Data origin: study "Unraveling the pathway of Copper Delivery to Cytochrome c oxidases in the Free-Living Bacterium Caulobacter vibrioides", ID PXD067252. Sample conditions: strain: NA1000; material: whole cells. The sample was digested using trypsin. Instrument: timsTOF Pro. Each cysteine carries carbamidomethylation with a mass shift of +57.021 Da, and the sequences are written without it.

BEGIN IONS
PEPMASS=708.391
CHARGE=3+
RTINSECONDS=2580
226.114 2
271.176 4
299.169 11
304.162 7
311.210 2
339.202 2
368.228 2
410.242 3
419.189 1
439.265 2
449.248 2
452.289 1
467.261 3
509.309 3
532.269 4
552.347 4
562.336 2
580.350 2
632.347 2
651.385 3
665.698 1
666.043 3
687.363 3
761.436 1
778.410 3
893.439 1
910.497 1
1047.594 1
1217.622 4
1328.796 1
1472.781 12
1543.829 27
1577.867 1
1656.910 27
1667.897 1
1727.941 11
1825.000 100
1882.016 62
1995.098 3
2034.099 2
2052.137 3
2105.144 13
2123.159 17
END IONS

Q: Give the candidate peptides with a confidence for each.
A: AGLGPALAVRPGGLDFVLDER
How sure: secure

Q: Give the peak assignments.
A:
271.176  a4
299.169  b4
304.162  y2
339.202  int(LGPA)
419.189  y3
439.265  a6
449.248  b6-H2O
452.289  int(PALAV)
467.261  b6
532.269  y4
552.347  a7
562.336  b7-H2O
580.350  b7
651.385  b8
687.363  y12^2+
778.410  y6
893.439  y7
910.497  b19^2+
1217.622  y11
1472.781  y13
1543.829  y14
1656.910  y15
1727.941  y16
1825.000  y17
1882.016  y18
1995.098  y19
2034.099  y20-H2O
2052.137  y20
2123.159  p

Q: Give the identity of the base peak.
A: That's y17 at m/z 1825.000, in other words the last 17 residues (PALAVRPGGLDFVLDER), charge 1+.

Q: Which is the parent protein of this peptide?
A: ABC transporter, ATP-binding protein cydD (cydD, A0A0H3C5L2), residues 452 to 472.

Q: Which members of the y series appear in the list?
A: y2, y3, y4, y6, y7, y11, y12, y13, y14, y15, y16, y17, y18, y19 and y20.